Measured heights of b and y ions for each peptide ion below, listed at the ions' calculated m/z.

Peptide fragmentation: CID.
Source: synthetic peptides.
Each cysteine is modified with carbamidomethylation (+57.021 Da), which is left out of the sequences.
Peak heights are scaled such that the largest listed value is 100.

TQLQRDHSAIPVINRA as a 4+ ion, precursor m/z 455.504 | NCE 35
180.603 ... 0.3 y3^2
230.114 ... 0.5 b2
237.145 ... 12.9 y4^2
246.156 ... 0.9 y2
314.182 ... 0.3 b5^2
335.206 ... 30.5 y6^2
343.198 ... 2.3 b3
346.509 ... 0.7 b9^3
360.199 ... 36.9 y3
384.204 ... 6.0 b10^3
398.219 ... 2.5 y11^3
416.555 ... 83.0 b11^3
427.266 ... 5.1 y8^2
440.225 ... 15.1 b7^2
449.577 ... 1.2 b12^3
450.253 ... 0.3 y12^3
471.256 ... 0.1 b4
473.283 ... 91.1 y4
487.272 ... 5.2 b13^3
492.939 ... 0.5 y13^3
519.260 ... 11.7 b9^2
525.286 ... 0.8 b14^3
572.352 ... 8.6 y5
573.320 ... 3.0 y15^3
596.825 ... 0.9 y11^2
624.328 ... 13.7 b11^2
627.357 ... 1.2 b5
669.404 ... 3.8 y6
673.862 ... 100.0 b12^2
674.876 ... 22.7 y12^2
730.404 ... 1.1 b13^2
738.905 ... 0.1 y13^2
742.384 ... 0.2 b6
782.488 ... 0.1 y7
787.426 ... 0.1 b14^2
795.447 ... 0.1 y14^2
853.525 ... 0.1 y8
879.443 ... 0.1 b7
1037.512 ... 0.1 b9
1150.596 ... 0.1 b10

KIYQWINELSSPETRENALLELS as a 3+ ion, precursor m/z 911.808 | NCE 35
267.158 ... 0.1 b4^2
348.177 ... 2.2 y3
360.197 ... 0.1 b5^2
405.250 ... 0.5 b3
461.261 ... 2.8 y4
533.308 ... 1.0 b4
538.282 ... 0.8 b8^2
573.312 ... 0.8 y10^2
574.345 ... 2.4 y5
594.824 ... 0.8 b9^2
638.340 ... 2.4 b10^2
645.382 ... 1.6 y6
686.359 ... 3.8 y12^2
719.388 ... 1.5 b5
729.875 ... 2.8 y13^2
730.383 ... 0.8 b12^2
759.425 ... 8.8 y7
794.904 ... 3.7 b13^2
829.933 ... 4.9 y15^2
832.472 ... 1.9 b6
845.428 ... 5.2 b14^2
894.455 ... 13.3 y16^2
923.478 ... 2.5 b15^2
946.515 ... 0.5 b7
951.476 ... 0.9 y17^2
988.000 ... 2.3 b16^2
1008.018 ... 0.9 y18^2
1044.568 ... 0.7 y9
1045.021 ... 10.6 b17^2
1075.557 ... 2.0 b8
1080.540 ... 39.5 b18^2
1101.058 ... 0.8 y19^2
1137.082 ... 78.5 b19^2
1145.616 ... 1.2 y10
1165.087 ... 0.5 y20^2
1188.641 ... 1.3 b9
1193.624 ... 65.4 b20^2
1246.619 ... 3.4 y21^2
1258.145 ... 100.0 b21^2
1274.659 ... 0.7 y11
1275.673 ... 1.6 b10
1314.687 ... 0.2 b22^2
1362.705 ... 2.2 b11
1371.711 ... 1.4 y12
1458.743 ... 0.5 y13
1459.758 ... 0.3 b12
1545.776 ... 0.4 y14
1588.801 ... 0.4 b13

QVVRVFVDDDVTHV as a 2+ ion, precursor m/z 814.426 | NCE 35
255.145 ... 17.4 y2
327.203 ... 1.4 b3
356.193 ... 19.2 y3
450.209 ... 0.6 y8^2
455.261 ... 16.8 y4
472.272 ... 1.7 b8^2
483.304 ... 5.4 b4
570.288 ... 24.0 y5
573.277 ... 2.5 y10^2
582.372 ... 9.8 b5
587.299 ... 7.6 b10^2
636.833 ... 1.5 b11^2
651.328 ... 2.3 y11^2
685.315 ... 40.8 y6
687.357 ... 7.6 b12^2
700.862 ... 3.9 y12^2
729.441 ... 11.0 b6
750.396 ... 4.4 y13^2
755.886 ... 100.0 b13^2
800.342 ... 14.9 y7
828.509 ... 14.0 b7
899.411 ... 9.8 y8
943.536 ... 55.0 b8
1046.479 ... 7.2 y9
1058.563 ... 34.7 b9
1145.547 ... 5.4 y10
1173.590 ... 41.4 b10
1272.658 ... 39.5 b11
1301.648 ... 0.5 y11
1373.706 ... 48.2 b12
1400.717 ... 1.1 y12
1499.785 ... 0.1 y13

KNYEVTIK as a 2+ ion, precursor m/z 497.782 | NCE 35
147.113 ... 4.5 y1
243.145 ... 3.6 b2
260.197 ... 10.8 y2
268.129 ... 0.3 b4^2
295.181 ... 0.3 y5^2
361.245 ... 12.2 y3
368.187 ... 3.1 b6^2
406.208 ... 2.3 b3
424.729 ... 1.7 b7^2
433.735 ... 3.9 y7^2
460.313 ... 16.3 y4
535.251 ... 6.3 b4
589.356 ... 9.0 y5
634.320 ... 8.3 b5
735.367 ... 10.7 b6
752.419 ... 29.9 y6
848.451 ... 30.3 b7
866.462 ... 100.0 y7

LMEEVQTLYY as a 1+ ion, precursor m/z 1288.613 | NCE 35
374.174 ... 0.9 b3
458.229 ... 1.9 y3
503.217 ... 4.0 b4
559.276 ... 0.9 y4
602.285 ... 10.5 b5
687.335 ... 8.9 y5
730.344 ... 10.9 b6
786.403 ... 2.7 y6
831.392 ... 20.7 b7
915.446 ... 0.9 y7
944.476 ... 100.0 b8
1044.488 ... 3.7 y8
1107.539 ... 81.5 b9
1175.529 ... 0.3 y9

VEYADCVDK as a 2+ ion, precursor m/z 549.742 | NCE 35
229.118 ... 46.1 b2
261.123 ... 0.1 y4^2
262.140 ... 3.1 y2
354.155 ... 0.2 y6^2
361.208 ... 1.2 y3
392.182 ... 10.3 b3
435.687 ... 11.0 y7^2
463.219 ... 5.8 b4
500.208 ... 2.6 y8^2
521.239 ... 7.0 y4
578.246 ... 3.5 b5
636.266 ... 19.2 y5
707.303 ... 28.0 y6
738.276 ... 0.9 b6
837.345 ... 2.7 b7
870.366 ... 100.0 y7
952.372 ... 3.9 b8
999.409 ... 6.1 y8

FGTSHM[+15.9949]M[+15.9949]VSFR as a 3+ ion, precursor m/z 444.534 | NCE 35
175.119 ... 1.1 y1
205.097 ... 14.2 b2
205.113 ... 14.2 y3^2
306.145 ... 2.9 b3
322.187 ... 2.2 y2
328.165 ... 1.1 y5^2
339.139 ... 0.6 b6^2
393.177 ... 1.8 b4
401.683 ... 18.6 y6^2
409.219 ... 17.5 y3
412.657 ... 7.0 b7^2
462.191 ... 4.1 b8^2
470.212 ... 8.9 y7^2
508.288 ... 4.2 y4
513.728 ... 23.9 y8^2
530.236 ... 3.2 b5
564.252 ... 94.1 y9^2
579.241 ... 0.3 b10^2
592.763 ... 100.0 y10^2
655.323 ... 3.0 y5
677.271 ... 0.9 b6
802.359 ... 1.1 y6
824.307 ... 0.3 b7
923.375 ... 0.1 b8
939.418 ... 0.1 y7
1010.407 ... 0.5 b9

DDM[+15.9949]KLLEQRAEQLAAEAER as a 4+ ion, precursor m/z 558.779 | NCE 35
175.119 ... 3.6 y1
188.103 ... 0.1 y3^2
231.061 ... 1.2 b2
252.624 ... 1.4 y4^2
288.143 ... 9.9 y5^2
304.162 ... 5.4 y2
323.661 ... 5.7 y6^2
375.199 ... 21.7 y3
378.097 ... 1.3 b3
380.203 ... 3.8 y7^2
382.525 ... 0.6 b9^3
406.205 ... 1.3 b10^3
415.218 ... 0.2 y11^3
431.205 ... 2.0 b7^2
444.233 ... 3.0 y8^2
449.219 ... 1.6 b11^3
491.905 ... 15.9 b12^3
495.234 ... 3.3 b8^2
504.241 ... 27.4 y4
506.192 ... 5.8 b4
529.600 ... 41.8 b13^3
538.613 ... 3.8 y14^3
544.273 ... 14.9 y10^2
553.279 ... 0.8 b14^3
573.285 ... 8.3 b9^2
575.278 ... 74.8 y5
576.308 ... 24.8 y15^3
608.803 ... 7.0 b10^2
619.006 ... 4.4 y16^3
619.972 ... 2.2 b16^3
622.323 ... 3.0 y11^2
646.315 ... 17.7 y6
673.324 ... 6.2 b11^2
686.352 ... 4.3 y12^2
686.665 ... 4.3 b18^3
706.360 ... 3.9 y18^3
732.360 ... 2.8 b6
737.354 ... 89.8 b12^2
750.874 ... 2.4 y13^2
759.400 ... 3.7 y7
793.896 ... 100.0 b13^2
807.416 ... 1.1 y14^2
829.414 ... 49.1 b14^2
861.402 ... 1.0 b7
863.958 ... 0.9 y15^2
864.933 ... 13.7 b15^2
887.458 ... 1.3 y8
928.005 ... 0.3 y16^2
929.454 ... 4.3 b16^2
964.973 ... 0.2 b17^2
989.461 ... 0.2 b8
1016.501 ... 0.1 y9
1087.538 ... 0.3 y10
1243.639 ... 0.1 y11

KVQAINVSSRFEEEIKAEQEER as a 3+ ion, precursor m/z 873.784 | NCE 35
281.135 ... 0.4 y4^2
304.162 ... 22.0 y2
327.700 ... 0.8 b6^2
356.229 ... 7.8 b3
377.235 ... 0.7 b7^2
381.175 ... 1.5 y6^2
427.266 ... 4.2 b4
433.204 ... 3.2 y3
445.222 ... 6.1 y7^2
464.267 ... 2.1 b9^2
501.764 ... 9.0 y8^2
540.350 ... 9.3 b5
542.317 ... 5.0 b10^2
561.263 ... 14.8 y4
566.286 ... 7.5 y9^2
630.807 ... 10.9 y10^2
654.393 ... 4.0 b6
680.373 ... 14.1 b12^2
690.305 ... 24.5 y5
695.328 ... 5.8 y11^2
744.894 ... 14.1 b13^2
753.462 ... 8.1 b7
761.342 ... 64.8 y6
809.415 ... 53.3 b14^2
840.494 ... 13.7 b8
889.437 ... 36.1 y7
890.429 ... 19.6 y14^2
927.526 ... 3.2 b9
930.005 ... 23.0 b16^2
933.945 ... 33.7 y15^2
965.523 ... 20.0 b17^2
983.479 ... 23.3 y16^2
1002.521 ... 18.2 y8
1030.045 ... 19.4 b18^2
1040.501 ... 85.2 y17^2
1083.627 ... 4.5 b10
1094.074 ... 3.0 b19^2
1097.043 ... 50.1 y18^2
1131.564 ... 15.0 y9
1132.561 ... 91.3 y19^2
1158.595 ... 58.7 b20^2
1196.591 ... 100.0 y20^2
1223.116 ... 18.6 b21^2
1230.695 ... 11.2 b11
1246.125 ... 60.4 y21^2
1260.607 ... 11.6 y10
1359.738 ... 7.9 b12
1389.649 ... 1.9 y11
1488.781 ... 5.4 b13
1536.718 ... 1.9 y12
1617.823 ... 4.4 b14
1692.819 ... 0.3 y13
1730.907 ... 4.1 b15
1779.851 ... 0.3 y14

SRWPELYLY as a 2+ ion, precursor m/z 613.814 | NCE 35
182.081 ... 3.6 y1
244.140 ... 1.3 b2
264.140 ... 0.1 b4^2
295.165 ... 10.9 y2
385.203 ... 0.3 b6^2
430.220 ... 4.7 b3
458.229 ... 5.7 y3
466.735 ... 8.7 b7^2
523.277 ... 100.0 b8^2
527.273 ... 0.4 b4
570.298 ... 0.2 y8^2
571.313 ... 1.5 y4
656.315 ... 2.9 b5
700.355 ... 0.2 y5
769.399 ... 12.3 b6
797.408 ... 2.3 y6
932.462 ... 23.4 b7
983.487 ... 2.3 y7
1045.547 ... 17.2 b8

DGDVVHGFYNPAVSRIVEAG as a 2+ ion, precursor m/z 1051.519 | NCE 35
375.187 ... 0.1 y4
387.151 ... 4.7 b4
486.219 ... 5.1 b5
488.271 ... 0.7 y5
499.785 ... 0.1 y10^2
552.741 ... 0.5 b10^2
556.807 ... 0.8 y11^2
601.267 ... 0.7 b11^2
623.278 ... 29.5 b6
638.338 ... 0.1 y12^2
644.373 ... 4.7 y6
680.300 ... 10.1 b7
686.320 ... 0.9 b13^2
729.836 ... 1.2 b14^2
731.405 ... 29.9 y7
740.383 ... 1.0 y14^2
807.887 ... 11.0 b15^2
808.913 ... 88.9 y15^2
827.368 ... 21.4 b8
830.473 ... 10.1 y8
858.447 ... 22.8 y16^2
864.429 ... 19.9 b16^2
901.510 ... 4.6 y9
907.981 ... 29.3 y17^2
913.963 ... 48.2 b17^2
965.495 ... 7.1 y18^2
978.484 ... 45.7 b18^2
990.432 ... 20.8 b9
994.005 ... 87.7 y19^2
998.563 ... 64.4 y10
1014.003 ... 64.6 b19^2
1104.474 ... 32.6 b10
1112.606 ... 34.6 y11
1201.527 ... 1.9 b11
1272.564 ... 7.1 b12
1275.669 ... 41.8 y12
1371.633 ... 18.8 b13
1422.738 ... 24.2 y13
1458.665 ... 2.2 b14
1479.759 ... 100.0 y14
1614.766 ... 1.1 b15
1616.818 ... 32.0 y15
1715.886 ... 3.8 y16
1727.850 ... 0.7 b16
1826.918 ... 0.4 b17
1929.982 ... 0.1 y18
1955.961 ... 0.1 b18

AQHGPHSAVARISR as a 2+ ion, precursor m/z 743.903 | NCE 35
262.151 ... 1.5 y2
337.162 ... 5.1 b3
358.167 ... 2.5 b7^2
375.235 ... 9.2 y3
394.183 ... 8.0 b4
498.789 ... 3.7 y9^2
556.789 ... 20.1 b11^2
575.826 ... 31.4 y11^2
628.295 ... 10.3 b6
644.355 ... 100.0 y12^2
656.847 ... 24.3 b13^2
701.442 ... 6.0 y6
708.384 ... 13.8 y13^2
715.327 ... 7.3 b7
772.479 ... 9.3 y7
786.364 ... 13.1 b8
859.511 ... 12.4 y8
885.433 ... 15.5 b9
956.470 ... 3.3 b10
1093.623 ... 8.3 y10
1112.571 ... 4.8 b11
1150.644 ... 12.5 y11
1225.655 ... 2.1 b12
1312.687 ... 20.5 b13

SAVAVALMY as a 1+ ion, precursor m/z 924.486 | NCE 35
313.122 ... 1.1 y2
329.182 ... 1.0 b4
426.206 ... 0.8 y3
428.250 ... 4.1 b5
497.243 ... 1.7 y4
499.287 ... 13.0 b6
596.311 ... 2.1 y5
612.372 ... 50.4 b7
667.348 ... 3.7 y6
743.412 ... 100.0 b8
766.417 ... 1.1 y7
837.454 ... 0.1 y8